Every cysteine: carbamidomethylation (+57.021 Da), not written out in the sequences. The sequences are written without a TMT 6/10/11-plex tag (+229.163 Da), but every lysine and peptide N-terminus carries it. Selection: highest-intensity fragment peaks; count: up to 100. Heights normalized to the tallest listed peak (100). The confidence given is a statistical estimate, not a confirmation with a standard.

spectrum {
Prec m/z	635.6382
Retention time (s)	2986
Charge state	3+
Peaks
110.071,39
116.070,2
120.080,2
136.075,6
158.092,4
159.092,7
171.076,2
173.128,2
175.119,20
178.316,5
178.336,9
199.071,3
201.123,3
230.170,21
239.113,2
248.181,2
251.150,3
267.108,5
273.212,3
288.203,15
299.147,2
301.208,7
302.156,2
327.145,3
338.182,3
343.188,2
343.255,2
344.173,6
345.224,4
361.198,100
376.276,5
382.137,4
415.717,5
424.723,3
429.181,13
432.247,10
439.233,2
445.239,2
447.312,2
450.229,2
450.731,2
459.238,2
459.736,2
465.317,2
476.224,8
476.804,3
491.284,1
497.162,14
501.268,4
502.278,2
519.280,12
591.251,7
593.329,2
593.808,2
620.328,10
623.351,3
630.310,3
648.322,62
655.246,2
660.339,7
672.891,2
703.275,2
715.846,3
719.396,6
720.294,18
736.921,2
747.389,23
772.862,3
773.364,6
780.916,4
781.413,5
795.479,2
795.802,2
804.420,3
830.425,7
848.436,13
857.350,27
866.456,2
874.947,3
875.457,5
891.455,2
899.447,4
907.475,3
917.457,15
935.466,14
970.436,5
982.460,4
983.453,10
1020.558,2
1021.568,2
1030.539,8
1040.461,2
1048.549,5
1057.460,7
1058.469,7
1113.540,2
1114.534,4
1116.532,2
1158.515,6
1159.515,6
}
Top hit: AMSEVTSLHEDDWR
Confidence: high, 99%
Monoisotopic mass: 1903.8937 Da | Explained intensity: 76% | Cleavages seen: 13 of 13 | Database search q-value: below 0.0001 | Neutral mass: 1903.893 Da | Residues the ladder does not order: none
Marked peaks: {"y1 +R": 175.119, "y2 +W": 361.198, "y3 +D": 476.224, "y4 +D": 591.251, "y5 +E": 720.294, "y6 +H": 857.350, "y6++": 429.181, "y7 +L": 970.436, "y8 +S": 1057.460, "y9 +T": 1158.515, "b1 +A": 301.208, "b2 +M": 432.247, "b3 +S": 519.280, "b4 +E": 648.322, "b5 +V": 747.389, "b6 +T": 848.436, "b7 +S": 935.466, "b8 +L": 1048.549, "b12++": 772.862, "y1-NH3": 158.092, "y2-H2O": 343.188, "y2-NH3": 344.173, "b3-H2O": 501.268, "b4-H2O": 630.310, "b6-H2O": 830.425, "b7-H2O": 917.457, "b8-H2O": 1030.539, "a1": 273.212, "a3": 491.284, "a4": 620.328, "a5": 719.396, "a7": 907.475, "a8": 1020.558, "VT-CO internal": 173.128, "VT internal": 201.123, "HE-CO internal": 239.113, "LH internal": 251.150, "HE internal": 267.108, "SLH internal": 338.182, "HED internal": 382.137, "HEDD internal": 497.162, "immonium H": 110.071, "immonium W": 159.092, "intact tag": 230.170, "a8 isotope": 1021.568, "y8 isotope": 1058.469, "y9 isotope": 1159.515}

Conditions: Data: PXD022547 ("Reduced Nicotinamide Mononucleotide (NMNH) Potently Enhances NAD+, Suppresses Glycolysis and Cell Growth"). The specimen is from Homo sapiens. Sample details: material: cultured cells. The digesting enzyme was trypsin. The spectra come from Orbitrap Fusion Lumos, and fragmentation was by HCD.